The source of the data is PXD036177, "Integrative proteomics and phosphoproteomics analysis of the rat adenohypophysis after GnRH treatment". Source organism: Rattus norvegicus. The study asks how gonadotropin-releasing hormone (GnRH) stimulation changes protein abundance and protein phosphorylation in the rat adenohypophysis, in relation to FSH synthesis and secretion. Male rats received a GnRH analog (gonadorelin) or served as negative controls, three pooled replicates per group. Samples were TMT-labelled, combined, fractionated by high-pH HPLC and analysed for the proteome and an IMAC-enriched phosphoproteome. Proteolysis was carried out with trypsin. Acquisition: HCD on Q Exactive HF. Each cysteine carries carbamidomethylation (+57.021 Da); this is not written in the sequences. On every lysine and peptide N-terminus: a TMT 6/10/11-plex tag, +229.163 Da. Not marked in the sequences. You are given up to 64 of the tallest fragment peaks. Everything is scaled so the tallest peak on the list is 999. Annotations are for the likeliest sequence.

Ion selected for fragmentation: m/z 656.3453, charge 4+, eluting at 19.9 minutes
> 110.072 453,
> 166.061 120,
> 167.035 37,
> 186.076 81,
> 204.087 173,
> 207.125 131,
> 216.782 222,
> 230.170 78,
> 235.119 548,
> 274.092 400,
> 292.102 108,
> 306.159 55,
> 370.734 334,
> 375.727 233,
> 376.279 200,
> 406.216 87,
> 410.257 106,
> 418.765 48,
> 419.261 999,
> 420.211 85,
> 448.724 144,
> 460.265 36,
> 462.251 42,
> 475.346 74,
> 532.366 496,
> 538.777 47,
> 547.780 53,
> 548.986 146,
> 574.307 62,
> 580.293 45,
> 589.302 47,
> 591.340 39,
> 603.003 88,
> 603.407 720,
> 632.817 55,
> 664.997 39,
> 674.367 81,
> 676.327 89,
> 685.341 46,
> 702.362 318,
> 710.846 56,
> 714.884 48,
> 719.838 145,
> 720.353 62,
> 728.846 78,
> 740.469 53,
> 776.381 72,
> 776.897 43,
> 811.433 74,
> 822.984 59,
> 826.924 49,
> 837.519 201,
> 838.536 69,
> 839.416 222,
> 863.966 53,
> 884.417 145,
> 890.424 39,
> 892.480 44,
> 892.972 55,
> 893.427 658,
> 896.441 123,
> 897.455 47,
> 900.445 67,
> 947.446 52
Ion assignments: 419.261 y6++ | 603.407 y4 | 893.427 b15++ | 235.119 int PH | 532.366 y3 | 110.072 imm. H | 370.734 y5++ | 702.362 b4 | 839.416 b5 | 837.519 y6 | 376.279 y1 | 884.417 b15-H2O++ | 719.838 b12-H2O++ | 448.724 b6++ | 207.125 int PH-CO | 896.441 b6 | 676.327 b11-H2O++ | 420.211 b5++ | 674.367 a4 | 728.846 b12++ | 230.170 intact tag | 811.433 a5 | 475.346 y2 | 776.381 b13-H2O++ | 574.307 b3 | 306.159 int PHA | 632.817 b10-H2O++ | 863.966 y15++ | 547.780 b8++ | 740.469 y5 | 589.302 b9-H2O++ | 538.777 b8-H2O++ | 685.341 b11++ | 892.480 y16++ | 462.251 int PHAGV | 460.265 b2
Plausible peptides:
1. TENQHGPTTSSSLTDPHAGVK: firm
Calculated mass: 2621.3451 Da; Precursor mass error: +2.7 ppm; Order taken from the database: T1-E2, P7-T8, T9-S11, L13-D15